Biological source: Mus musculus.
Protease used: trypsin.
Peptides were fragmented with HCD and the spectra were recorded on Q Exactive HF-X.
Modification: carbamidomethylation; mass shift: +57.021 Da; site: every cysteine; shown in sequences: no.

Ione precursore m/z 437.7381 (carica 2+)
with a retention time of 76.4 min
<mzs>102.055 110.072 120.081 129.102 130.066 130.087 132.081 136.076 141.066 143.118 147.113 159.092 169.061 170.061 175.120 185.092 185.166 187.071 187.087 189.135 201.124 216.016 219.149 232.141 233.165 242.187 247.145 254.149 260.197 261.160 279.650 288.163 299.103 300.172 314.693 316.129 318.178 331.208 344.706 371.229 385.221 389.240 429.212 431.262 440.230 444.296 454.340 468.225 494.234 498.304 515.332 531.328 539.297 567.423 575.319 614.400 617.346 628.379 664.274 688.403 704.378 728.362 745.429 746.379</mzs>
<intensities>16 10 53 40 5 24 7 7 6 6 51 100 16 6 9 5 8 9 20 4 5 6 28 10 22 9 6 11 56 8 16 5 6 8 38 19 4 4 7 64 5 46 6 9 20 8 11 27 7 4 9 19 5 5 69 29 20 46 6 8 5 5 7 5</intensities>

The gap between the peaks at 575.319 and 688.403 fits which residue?
They sit 113.084 apart, and that matches leucine or isoleucine (L/I) (residue mass 113.084).

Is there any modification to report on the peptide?
No reportable modification.

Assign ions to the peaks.
102.055: a1; 129.102: y1-H2O; 130.087: y1-NH3; 147.113: y1; 159.092: Imm-W; 169.061: b2-H2O; 187.071: b2; 242.187: y2-H2O; 260.197: y2; 279.650: y4-NH3++; 288.163: y4++; 300.172: internal-LW; 316.129: internal-WE; 344.706: y5++; 371.229: y3-H2O; 389.240: y3; 429.212: internal-LWE; 468.225: b4-H2O; 575.319: y4; 688.403: y5; 728.362: b6; 745.429: y6

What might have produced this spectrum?
EGLWELK
Estimated confidence: secure, 99%

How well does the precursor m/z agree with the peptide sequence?
Error +2.3 ppm vs. calculated m/z 437.7371.

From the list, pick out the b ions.
b2 and b6.

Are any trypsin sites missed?
It has none.